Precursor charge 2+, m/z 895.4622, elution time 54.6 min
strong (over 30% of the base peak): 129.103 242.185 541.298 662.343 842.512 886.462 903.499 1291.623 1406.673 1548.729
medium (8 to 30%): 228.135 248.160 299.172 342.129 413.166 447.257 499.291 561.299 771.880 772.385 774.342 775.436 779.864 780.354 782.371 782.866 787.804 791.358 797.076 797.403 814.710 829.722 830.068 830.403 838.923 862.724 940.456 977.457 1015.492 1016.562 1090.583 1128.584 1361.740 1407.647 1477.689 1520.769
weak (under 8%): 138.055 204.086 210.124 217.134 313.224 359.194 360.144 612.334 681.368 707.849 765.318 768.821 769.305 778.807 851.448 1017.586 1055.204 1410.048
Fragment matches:
- 248.160: y2 +TK
- 447.257: y4 +AQ
- 561.299: y5 +N
- 662.343: y6 +T
- 775.436: y7 +I
- 903.499: y8 +Q
- 1016.562: y9 +L
- 1291.623: y11 +C(+57.02)D
- 1406.673: y12 +D
- 1477.689: y13 +A
- 1548.729: y14 +A
- 838.923: y15²⁺ +K
- 242.185: b2 +LK
- 313.224: b3 +A
- 499.291: b5 +AD
- 774.342: b7 +C(+57.02)D
- 1015.492: b9 +LQ
- 1128.584: b10 +I
- 707.849: b13²⁺ +TNA
- 771.880: b14²⁺ +Q
- 129.103: y1-H2O
- 359.194: y3-NH3
- 830.403: y15-NH3²⁺
- 886.462: p-H2O²⁺
- 772.385: b14²⁺ isotope
ID: LKAADC(+57.02)DLQITNAQTK, probability 99%
Mods: carbamidomethylation on C6; Elemental formula: C74H128N22O27S; Error: +3.3 ppm; Intensity explained: 56%; Bonds covered: 13 of 15; From protein: E3 ubiquitin-protein ligase RBBP6 (RBBP6, Q7Z6E9); Observed mass: 1788.910 Da; Stretches of unproven order: C6-D7, T15-K16

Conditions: Sampled organism(s): Homo sapiens. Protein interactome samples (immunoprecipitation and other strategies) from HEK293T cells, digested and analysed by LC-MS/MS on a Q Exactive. Conditions of this sample: strain: HEK293T; material: cells. Proteins were digested with trypsin. Note that fragmentation was by HCD.